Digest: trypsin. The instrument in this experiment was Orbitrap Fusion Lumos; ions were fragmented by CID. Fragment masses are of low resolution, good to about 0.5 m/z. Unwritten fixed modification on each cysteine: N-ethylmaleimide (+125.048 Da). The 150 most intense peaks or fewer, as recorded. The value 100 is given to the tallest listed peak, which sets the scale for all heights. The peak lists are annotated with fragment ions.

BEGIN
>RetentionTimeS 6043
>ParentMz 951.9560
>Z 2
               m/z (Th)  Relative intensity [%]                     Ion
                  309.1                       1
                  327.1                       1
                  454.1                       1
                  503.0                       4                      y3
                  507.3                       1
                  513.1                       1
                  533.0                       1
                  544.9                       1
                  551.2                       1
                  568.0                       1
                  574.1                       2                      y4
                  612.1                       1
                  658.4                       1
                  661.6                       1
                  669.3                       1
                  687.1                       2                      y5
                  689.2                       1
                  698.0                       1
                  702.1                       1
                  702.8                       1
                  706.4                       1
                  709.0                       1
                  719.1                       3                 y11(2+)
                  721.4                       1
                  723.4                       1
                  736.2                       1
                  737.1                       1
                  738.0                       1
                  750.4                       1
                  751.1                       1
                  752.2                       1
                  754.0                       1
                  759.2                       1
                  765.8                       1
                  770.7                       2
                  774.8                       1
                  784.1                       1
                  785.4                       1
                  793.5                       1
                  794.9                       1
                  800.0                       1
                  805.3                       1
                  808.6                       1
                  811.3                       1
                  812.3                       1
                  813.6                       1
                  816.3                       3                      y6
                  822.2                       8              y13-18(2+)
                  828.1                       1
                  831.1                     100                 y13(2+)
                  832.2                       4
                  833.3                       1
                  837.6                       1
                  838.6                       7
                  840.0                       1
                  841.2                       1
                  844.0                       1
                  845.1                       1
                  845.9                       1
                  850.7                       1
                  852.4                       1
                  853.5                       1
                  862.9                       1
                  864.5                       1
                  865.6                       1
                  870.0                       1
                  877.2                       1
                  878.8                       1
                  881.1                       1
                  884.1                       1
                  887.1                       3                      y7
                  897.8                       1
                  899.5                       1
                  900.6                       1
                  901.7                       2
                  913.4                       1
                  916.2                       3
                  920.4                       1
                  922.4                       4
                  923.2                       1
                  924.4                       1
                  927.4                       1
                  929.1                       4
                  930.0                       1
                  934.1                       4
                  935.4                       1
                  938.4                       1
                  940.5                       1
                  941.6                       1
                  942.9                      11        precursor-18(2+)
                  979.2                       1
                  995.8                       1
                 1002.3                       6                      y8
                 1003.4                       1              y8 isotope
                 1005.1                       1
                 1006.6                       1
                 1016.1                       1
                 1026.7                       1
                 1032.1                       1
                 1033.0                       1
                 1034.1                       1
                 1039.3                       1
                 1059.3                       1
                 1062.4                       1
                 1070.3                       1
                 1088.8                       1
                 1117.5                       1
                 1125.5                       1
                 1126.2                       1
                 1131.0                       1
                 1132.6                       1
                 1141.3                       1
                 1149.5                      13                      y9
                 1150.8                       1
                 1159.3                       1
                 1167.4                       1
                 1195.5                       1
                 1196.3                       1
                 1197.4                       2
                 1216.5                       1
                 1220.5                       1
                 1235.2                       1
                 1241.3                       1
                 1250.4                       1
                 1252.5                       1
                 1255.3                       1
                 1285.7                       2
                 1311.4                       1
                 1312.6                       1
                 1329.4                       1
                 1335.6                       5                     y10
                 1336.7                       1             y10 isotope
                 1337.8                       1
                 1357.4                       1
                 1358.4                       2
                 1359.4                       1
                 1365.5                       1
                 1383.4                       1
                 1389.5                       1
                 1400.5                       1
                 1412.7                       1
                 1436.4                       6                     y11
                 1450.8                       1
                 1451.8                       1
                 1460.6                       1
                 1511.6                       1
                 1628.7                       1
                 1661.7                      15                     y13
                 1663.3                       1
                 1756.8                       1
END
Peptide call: QIPQTWFDAELACQK - 99%
PTMs: only the fixed ones
Formula: C86H127N21O26S
Calculated mass: 1901.8982 Da
Backbone bonds with an ion: 10 of 14
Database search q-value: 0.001
Source protein: Regenerating islet-derived protein 3-beta (Reg3b, P35230)
Location: 56-70
Neutral mass: 1901.897 Da
Peptide ends: one end was not made by the enzyme
Order taken from the database: Q1-I2, P3-Q4, C13-K15